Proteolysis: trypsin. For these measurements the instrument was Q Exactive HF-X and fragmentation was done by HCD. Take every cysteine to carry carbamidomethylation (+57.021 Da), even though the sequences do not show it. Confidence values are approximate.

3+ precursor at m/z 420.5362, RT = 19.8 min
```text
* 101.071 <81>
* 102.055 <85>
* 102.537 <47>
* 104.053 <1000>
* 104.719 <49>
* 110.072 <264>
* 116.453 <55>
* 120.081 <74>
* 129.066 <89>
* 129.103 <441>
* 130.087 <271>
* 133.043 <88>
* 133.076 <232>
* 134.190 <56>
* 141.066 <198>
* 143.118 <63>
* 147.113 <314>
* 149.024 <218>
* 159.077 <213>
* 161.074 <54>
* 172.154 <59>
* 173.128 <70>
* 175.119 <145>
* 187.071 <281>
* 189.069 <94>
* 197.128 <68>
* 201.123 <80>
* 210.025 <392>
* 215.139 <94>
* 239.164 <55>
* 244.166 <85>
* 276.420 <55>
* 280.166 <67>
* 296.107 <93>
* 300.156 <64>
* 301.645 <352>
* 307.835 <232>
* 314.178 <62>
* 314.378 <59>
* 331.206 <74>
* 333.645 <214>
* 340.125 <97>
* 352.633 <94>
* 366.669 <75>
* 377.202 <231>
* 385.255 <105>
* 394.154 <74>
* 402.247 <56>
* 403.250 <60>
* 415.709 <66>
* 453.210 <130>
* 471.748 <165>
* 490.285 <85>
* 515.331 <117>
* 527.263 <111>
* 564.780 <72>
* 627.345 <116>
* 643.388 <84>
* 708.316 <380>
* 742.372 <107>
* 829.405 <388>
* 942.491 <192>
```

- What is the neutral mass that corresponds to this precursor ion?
  The expression (m/z − 1.00728) × 3 evaluates to 1258.587 Da.

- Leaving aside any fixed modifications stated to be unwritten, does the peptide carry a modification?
  No, none.

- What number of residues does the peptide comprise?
  11 residues.

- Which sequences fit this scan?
  MGEISDHLTEK
Conf.: almost certain, 99%

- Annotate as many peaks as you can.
  y1 +K at 147.113 | y3 +TE at 377.202 | y4 +L at 490.285 | y5 +H at 627.345 | y5(2+) at 314.178 | y6 +D at 742.372 | y7 +S at 829.405 | y8 +I at 942.491 | y8(2+) at 471.748 | y10(2+) +GE at 564.780 | b2 +MG at 189.069 | y1-18 at 129.103 | y1-17 at 130.087 | y9-18(2+) at 527.263 | a2 at 161.074 | int GEI at 300.156 | int SDH at 340.125 | int ISDH at 453.210 | immonium E at 102.055 | immonium M at 104.053 | immonium H at 110.072

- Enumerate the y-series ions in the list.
  y1, y3, y4, y5, y6, y7, y8 and y10.

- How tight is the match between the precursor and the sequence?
  Since the calculated m/z is 420.5361, the error works out to +0.3 ppm.